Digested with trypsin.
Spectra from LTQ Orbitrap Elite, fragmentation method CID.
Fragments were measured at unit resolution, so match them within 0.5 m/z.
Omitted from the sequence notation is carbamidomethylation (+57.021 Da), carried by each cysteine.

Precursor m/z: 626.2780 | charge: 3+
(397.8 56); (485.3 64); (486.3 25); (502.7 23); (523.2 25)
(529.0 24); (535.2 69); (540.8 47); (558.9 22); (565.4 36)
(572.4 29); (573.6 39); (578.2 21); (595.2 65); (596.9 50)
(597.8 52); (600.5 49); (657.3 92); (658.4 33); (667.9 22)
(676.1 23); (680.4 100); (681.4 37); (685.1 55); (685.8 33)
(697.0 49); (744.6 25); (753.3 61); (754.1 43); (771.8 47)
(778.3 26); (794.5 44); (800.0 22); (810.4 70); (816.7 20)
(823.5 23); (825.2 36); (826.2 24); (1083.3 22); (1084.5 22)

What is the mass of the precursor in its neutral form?
1875.812 Da, calculated as (m/z − 1.00728) × 3.

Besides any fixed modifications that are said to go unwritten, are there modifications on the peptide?
None.

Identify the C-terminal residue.
R, arginine.

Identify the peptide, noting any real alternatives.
{"SGINHDVTSGDHGDYFR": "99%"}

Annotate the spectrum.
485.3 y3, 600.5 y4, 657.3 y5, 794.5 y6, 397.8 y6^2+, 578.2 y10^2+, 685.1 y12^2+, 753.3 y13^2+, 502.7 y13^3+, 810.4 y14^2+, 540.8 y14^3+, 697.0 b14^2+, 778.3 b15^2+, 676.1 y12-H2O^2+, 744.6 y13-H2O^2+, 486.3 y3 iso1, 658.4 y5 iso1

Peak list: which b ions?
b14 and b15.

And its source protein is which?
Carboxypeptidase N catalytic chain (CPN1, P15169), residues 362 to 378.